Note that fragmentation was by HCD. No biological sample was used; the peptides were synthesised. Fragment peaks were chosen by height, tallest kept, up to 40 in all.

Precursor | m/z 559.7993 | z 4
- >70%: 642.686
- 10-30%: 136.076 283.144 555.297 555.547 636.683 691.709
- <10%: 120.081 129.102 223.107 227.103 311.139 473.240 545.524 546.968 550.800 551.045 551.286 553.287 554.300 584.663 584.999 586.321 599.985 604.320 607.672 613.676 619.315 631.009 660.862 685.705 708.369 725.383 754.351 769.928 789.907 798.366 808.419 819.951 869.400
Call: YFSSLTTHKIIHSGEKPYK
Posterior probability: 90%
Modified residues: none
Theoretical neutral mass: 2235.1688 Da
Mass error: -0.3 ppm
Matched intensity: 78%
Cleavages seen: 8 of 18
Neutral mass: 2235.168 Da
Labelled peaks: [(120.081, "imm. F"), (129.102, "y1-H2O+"), (136.076, "imm. Y"), (283.144, "a2+"), (311.139, "b2+"), (473.240, "y8++"), (546.968, "y14+++"), (555.297, "precursor-H2O++++"), (555.547, "precursor-NH3++++"), (584.663, "y15+++"), (584.999, "y15+++ isotope"), (586.321, "y10++"), (613.676, "y16+++"), (642.686, "y17+++"), (691.709, "y18+++"), (808.419, "y7+"), (819.951, "y14++")]